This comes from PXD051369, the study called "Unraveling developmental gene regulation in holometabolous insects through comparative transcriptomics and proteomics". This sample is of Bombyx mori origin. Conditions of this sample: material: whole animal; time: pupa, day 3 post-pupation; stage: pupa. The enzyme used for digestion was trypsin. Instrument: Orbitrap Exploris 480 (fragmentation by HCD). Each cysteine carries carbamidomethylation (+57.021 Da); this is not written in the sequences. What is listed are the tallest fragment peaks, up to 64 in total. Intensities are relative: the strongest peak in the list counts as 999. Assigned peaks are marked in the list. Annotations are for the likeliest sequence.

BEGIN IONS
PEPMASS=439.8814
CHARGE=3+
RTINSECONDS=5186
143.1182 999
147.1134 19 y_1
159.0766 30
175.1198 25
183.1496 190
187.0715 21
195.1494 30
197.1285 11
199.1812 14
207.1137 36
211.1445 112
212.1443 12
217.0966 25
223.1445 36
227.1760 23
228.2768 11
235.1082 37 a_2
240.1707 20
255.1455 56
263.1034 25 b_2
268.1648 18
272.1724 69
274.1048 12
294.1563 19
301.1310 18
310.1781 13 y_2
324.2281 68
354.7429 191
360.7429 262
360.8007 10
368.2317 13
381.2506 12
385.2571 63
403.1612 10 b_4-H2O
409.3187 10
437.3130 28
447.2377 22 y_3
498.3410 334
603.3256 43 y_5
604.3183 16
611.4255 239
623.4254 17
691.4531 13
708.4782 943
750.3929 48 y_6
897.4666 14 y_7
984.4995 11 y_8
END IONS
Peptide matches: {"FDASFFGVHYK": "fairly confident, 90%"}
Theoretical neutral mass: 1316.6190 Da | Mass error: +2.6 ppm | Intensity explained: 6% | Cleavages seen: 8 of 10 | Source protein: Fatty acid synthase (O01678) | Protein's organism: Bombyx mori | Precursor neutral mass: 1316.622 Da | Order taken from the database: F1-D2, G7-V8